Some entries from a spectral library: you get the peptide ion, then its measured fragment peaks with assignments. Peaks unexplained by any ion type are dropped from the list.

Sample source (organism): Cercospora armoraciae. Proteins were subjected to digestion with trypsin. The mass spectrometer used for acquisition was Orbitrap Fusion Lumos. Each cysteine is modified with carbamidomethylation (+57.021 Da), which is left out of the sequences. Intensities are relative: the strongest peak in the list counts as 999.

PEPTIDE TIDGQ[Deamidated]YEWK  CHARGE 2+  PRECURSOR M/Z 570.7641
129.102	25	y1-H2O
136.075	58	imm(Y)
147.112	36	y1
159.092	56	imm(W)
173.056	23	DG internal
187.143	999	a2
215.140	70	b2
265.118	18	Q[Deamidated]Y-CO internal
293.113	85	Q[Deamidated]Y internal
302.098	117	DGQ[Deamidated] internal
315.182	18	y2-H2O
333.192	248	y2
350.132	27	GQ[Deamidated]Y internal
444.222	79	y3-H2O
462.235	34	y3
465.162	41	DGQ[Deamidated]Y internal
479.180	24	GQ[Deamidated]YE internal
625.298	70	y4
811.360	81	y6
908.379	18	y7-H2O
909.367	12	y7-NH3
926.388	208	y7
P(correct): 95%

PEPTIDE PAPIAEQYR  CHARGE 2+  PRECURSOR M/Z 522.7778
136.076	39	imm(Y)
141.102	340	a2
158.093	40	y1-NH3
169.098	207	b2
175.119	132	y1
183.149	535	PI-CO internal
201.087	14	AE internal
211.144	137	PI internal
266.150	14	b3
282.181	58	API internal
321.154	47	y2-NH3
329.144	49	AEQ internal
338.183	42	y2
438.731	93	y7++
449.214	26	y3-NH3
466.242	142	y3
595.282	137	y4
649.289	26	y5-NH3
666.320	999	y5
702.344	12	PIAEQY internal
779.404	388	y6
859.438	35	y7-NH3
876.456	534	y7
947.499	77	y8
P(correct): 99%